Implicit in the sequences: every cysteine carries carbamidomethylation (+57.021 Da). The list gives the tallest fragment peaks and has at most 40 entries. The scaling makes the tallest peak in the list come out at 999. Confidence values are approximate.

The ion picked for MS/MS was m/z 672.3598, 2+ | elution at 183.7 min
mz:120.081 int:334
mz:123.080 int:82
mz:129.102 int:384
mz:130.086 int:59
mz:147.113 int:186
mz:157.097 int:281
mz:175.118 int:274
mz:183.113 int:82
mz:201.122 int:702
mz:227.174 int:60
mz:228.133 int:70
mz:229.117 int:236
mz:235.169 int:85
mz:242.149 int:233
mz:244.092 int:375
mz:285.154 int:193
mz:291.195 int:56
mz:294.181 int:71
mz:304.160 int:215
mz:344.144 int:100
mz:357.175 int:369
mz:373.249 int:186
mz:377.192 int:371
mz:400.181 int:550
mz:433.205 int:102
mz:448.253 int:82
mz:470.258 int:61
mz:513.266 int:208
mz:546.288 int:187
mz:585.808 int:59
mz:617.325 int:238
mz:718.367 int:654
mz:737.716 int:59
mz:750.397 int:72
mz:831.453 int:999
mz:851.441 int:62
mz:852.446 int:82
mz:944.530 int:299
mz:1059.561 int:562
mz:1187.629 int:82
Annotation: y1 +R at 175.118, y2 +E at 304.160, y3 +E at 433.205, y4 +L at 546.288, y5 +A at 617.325, y6 +T at 718.367, y7 +I at 831.453, y8 +I at 944.530, y9 +D at 1059.561, y10 +Q at 1187.629, b1 +(carb)-L at 157.097, b2 +Q at 285.154, b3 +D at 400.181, b4 +I at 513.266, y10-17^2 at 585.808, a1 at 129.102, int. DI-28 at 201.122, int. II at 227.174, int. DI at 229.117, int. QD at 244.092, int. QDI at 357.175, int. QDII at 470.258
Putative IDs:
1. (carb)-LQDIITALEER | 99%
Mods: carbamylation on the N-terminus
Precursor error: -3.1 ppm
Share of listed intensity explained: 76%
Bonds covered: 10 of 10
From protein: Inositol 1,4,5-trisphosphate-gated calcium channel ITPR3 (ITPR3, Q14573)
Taxon: Homo sapiens
Measured neutral mass: 1342.705 Da
Order not shown by the fragments: none

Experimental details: The biological material was derived from Homo sapiens. Sample details: run type: fraction series; strain: HEK293; material: cells; dose: 1 mg peptide; fraction: 01. Proteolysis was carried out with trypsin. Fragmentation type: HCD.